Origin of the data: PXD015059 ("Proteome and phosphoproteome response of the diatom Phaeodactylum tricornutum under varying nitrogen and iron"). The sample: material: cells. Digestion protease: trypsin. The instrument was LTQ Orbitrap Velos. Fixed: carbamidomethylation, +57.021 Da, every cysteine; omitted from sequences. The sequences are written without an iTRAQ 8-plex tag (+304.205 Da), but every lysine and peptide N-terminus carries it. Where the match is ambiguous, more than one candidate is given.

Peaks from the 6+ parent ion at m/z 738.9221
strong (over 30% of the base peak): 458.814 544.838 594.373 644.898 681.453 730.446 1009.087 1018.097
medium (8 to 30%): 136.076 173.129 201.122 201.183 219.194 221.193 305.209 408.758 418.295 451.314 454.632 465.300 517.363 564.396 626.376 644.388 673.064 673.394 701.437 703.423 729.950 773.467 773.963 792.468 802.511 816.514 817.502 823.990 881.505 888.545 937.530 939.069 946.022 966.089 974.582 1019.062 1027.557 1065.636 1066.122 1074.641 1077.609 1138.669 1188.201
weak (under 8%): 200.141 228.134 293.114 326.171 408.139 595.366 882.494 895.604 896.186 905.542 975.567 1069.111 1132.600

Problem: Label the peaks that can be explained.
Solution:
ion	m/z
y7²⁺	544.838
y9²⁺	644.898
y5²⁺	458.814
y8²⁺	594.373
b7²⁺	681.453
b14-H2O²⁺	1009.087
y11²⁺ isotope	730.446
b14²⁺	1018.097
y11²⁺	729.950
y1	451.314
b4	703.423
y16²⁺	1027.557
y12²⁺ isotope	773.963
y14²⁺	881.505
y12²⁺	773.467
b9²⁺	802.511
y15²⁺	946.022
b13²⁺	974.582
b16²⁺	1138.669
imm. Y	136.076
b5	816.514
b11²⁺	888.545
y10²⁺	701.437
b17²⁺	1188.201
b1	418.295
b15²⁺	1074.641
y13²⁺	823.990
b12²⁺	939.069
b15-H2O²⁺	1065.636
b2	517.363
int(SI-CO)	173.129
b15-NH3²⁺	1066.122
int(SI)	201.122
int(QV)	228.134
int(YED)	408.139
int(YE)	293.114
int(QV-CO)	200.141
y18-NH3²⁺	1132.600

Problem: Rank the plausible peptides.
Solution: LVGEIIKLEGDTASIQVYEDTSGLTVGDPVLRK, confident, 99%

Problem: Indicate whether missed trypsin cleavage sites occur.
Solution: It contains 2, located after K7 and R32.

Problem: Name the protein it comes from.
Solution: ATPase F1/V1/A1 complex alpha/beta subunit N-terminal domain-containing protein (PTTT1_LOCUS9687, A0A8J9X437), residues 44 to 76.

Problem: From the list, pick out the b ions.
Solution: b1, b2, b4, b5, b7, b9, b11, b12, b13, b14, b15, b16 and b17.